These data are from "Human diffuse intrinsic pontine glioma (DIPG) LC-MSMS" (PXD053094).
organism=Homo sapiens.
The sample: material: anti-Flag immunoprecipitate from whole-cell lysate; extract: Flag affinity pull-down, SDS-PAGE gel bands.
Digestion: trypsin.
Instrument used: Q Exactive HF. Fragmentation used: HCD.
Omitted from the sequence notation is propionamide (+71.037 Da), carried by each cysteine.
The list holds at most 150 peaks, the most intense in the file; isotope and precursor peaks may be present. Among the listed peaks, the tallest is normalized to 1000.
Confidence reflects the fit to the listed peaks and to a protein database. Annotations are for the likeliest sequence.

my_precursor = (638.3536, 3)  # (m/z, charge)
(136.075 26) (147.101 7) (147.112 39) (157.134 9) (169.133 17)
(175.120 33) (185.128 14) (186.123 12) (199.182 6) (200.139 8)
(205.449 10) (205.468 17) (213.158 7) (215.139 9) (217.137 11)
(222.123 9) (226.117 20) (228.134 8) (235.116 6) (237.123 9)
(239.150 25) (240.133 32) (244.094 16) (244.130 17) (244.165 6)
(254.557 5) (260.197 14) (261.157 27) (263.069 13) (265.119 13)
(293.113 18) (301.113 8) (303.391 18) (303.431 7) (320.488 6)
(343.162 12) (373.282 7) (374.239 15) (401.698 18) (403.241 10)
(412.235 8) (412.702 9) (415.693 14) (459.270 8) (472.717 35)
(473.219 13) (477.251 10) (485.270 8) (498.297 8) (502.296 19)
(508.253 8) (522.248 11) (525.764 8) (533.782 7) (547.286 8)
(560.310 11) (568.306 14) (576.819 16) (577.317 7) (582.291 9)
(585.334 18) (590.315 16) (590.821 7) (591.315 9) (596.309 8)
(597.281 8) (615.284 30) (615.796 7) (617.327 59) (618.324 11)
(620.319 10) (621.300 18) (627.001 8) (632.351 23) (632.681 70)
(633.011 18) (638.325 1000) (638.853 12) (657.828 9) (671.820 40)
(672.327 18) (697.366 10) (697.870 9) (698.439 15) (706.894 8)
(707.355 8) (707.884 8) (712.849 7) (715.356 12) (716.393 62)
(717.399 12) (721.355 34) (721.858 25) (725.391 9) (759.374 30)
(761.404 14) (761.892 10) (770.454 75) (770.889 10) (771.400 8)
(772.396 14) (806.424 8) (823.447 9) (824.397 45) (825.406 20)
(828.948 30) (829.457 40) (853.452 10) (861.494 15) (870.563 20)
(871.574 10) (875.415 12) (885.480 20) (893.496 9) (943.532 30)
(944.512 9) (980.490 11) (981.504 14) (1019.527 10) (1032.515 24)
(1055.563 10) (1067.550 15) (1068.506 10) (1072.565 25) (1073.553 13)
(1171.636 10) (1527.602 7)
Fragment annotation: y1 +K 147.112; y2 +N 261.157; y3 +L 374.239; y4 +Q 502.296; y5 +D 617.327; y6 +V 716.393; y8 +NL 943.532; y9 +E 1072.565; y10 +V 1171.636; y12++ +DK 707.884; y13++ +E 772.396; y14++ +L 828.948; y2-NH3 244.130; y4-NH3 485.270; b2-H2O 239.150; b2-NH3 240.133; b5-H2O 596.309; b5-NH3 597.281; b6-NH3 725.391; b7-H2O++ 412.235; b8-NH3++ 477.251; b9-NH3 1067.550; b9-H2O++ 533.782; b10-H2O++ 590.315; b12-H2O++ 697.366; b13-H2O++ 761.404; b13-NH3++ 761.892; p-H2O+++ 632.351; p-NH3+++ 632.681; int VEN 343.162; b10-H2O++ isotope 590.821; p-NH3+++ isotope 633.011; b12-H2O++ isotope 697.870; y6 isotope 717.399; y14++ isotope 829.457
What it could be:
1. QKLEDKVENLVDQLNK, probable, 90%
Mods: none; Theoretical neutral mass: 1912.0266 Da; Precursor error: +6.5 ppm; Bonds covered: 12 of 15; Precursor neutral mass: 1912.039 Da; Residues whose order the peaks leave open: Q1-K2, D5-K6, N9-L10